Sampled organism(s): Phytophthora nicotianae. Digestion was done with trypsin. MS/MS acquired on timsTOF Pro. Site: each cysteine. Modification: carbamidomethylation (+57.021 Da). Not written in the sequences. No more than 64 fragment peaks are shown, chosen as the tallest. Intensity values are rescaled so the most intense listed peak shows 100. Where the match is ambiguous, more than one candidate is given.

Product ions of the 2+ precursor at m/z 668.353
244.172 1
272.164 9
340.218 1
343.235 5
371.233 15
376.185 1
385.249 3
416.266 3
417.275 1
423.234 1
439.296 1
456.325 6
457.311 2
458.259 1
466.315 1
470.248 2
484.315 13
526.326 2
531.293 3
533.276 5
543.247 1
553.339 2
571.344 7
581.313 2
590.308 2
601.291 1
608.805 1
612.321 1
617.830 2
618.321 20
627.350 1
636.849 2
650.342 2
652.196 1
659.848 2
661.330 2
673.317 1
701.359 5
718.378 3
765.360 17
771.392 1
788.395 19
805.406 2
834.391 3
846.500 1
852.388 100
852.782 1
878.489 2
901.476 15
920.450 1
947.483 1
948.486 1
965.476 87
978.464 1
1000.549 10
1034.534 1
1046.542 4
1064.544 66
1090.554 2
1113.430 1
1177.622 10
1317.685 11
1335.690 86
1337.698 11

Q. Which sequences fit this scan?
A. TGIVLSM(+15.99)SDGIAR
Certainty: 0.99

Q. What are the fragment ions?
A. 852.388 [y_8], 965.476 [y_9], 1064.544 [y_10], 618.321 [y_6], 788.395 [y_8-CH4SO], 765.360 [y_7], 901.476 [y_9-CH4SO], 371.233 [b_4], 484.315 [b_5], 1177.622 [y_11], 1000.549 [y_10-CH4SO], 272.164 [b_3], 571.344 [b_6], 343.235 [a_4], 701.359 [y_7-CH4SO], 1046.542 [y_10-H2O], 416.266 [y_4], 531.293 [y_5], 718.378 [b_7], 834.391 [y_8-H2O], 805.406 [b_8], 659.848 [parent-NH3++], 553.339 [b_6-H2O], 1090.554 [b_11], 617.830 [y_12++], 601.291 [y_6-NH3], 920.450 [b_9]

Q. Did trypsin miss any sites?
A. Missed cleavages: none.